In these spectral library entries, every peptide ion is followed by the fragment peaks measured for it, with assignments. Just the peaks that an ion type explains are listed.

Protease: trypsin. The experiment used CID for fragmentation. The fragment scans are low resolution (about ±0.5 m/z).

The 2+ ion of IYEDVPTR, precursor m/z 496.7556
249.1 25 a2
277.1 21 b2
373.2 27 y3
374.2 2 y3 M+1
406.2 7 b3
472.3 10 y4
503.3 5 b4-H2O
504.3 2 b4-H2O M+1
521.3 5 b4
587.4 23 y5
620.3 17 b5
716.4 100 y6
717.5 2 y6 M+1
879.5 10 y7
Confidence: 99%

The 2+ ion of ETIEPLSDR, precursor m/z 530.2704
290.3 4 y2
294.3 2 y5(2+)
326.1 9 b3-H2O
377.2 11 y3
415.3 4 y7(2+)
455.2 29 b4-H2O
456.1 1 b4-H2O M+1
521.4 46 prec-H2O(2+)
587.3 100 y5
588.4 7 y5 M+1
716.3 20 y6
717.3 4 y6 M+1
829.6 6 y7
Confidence: 99%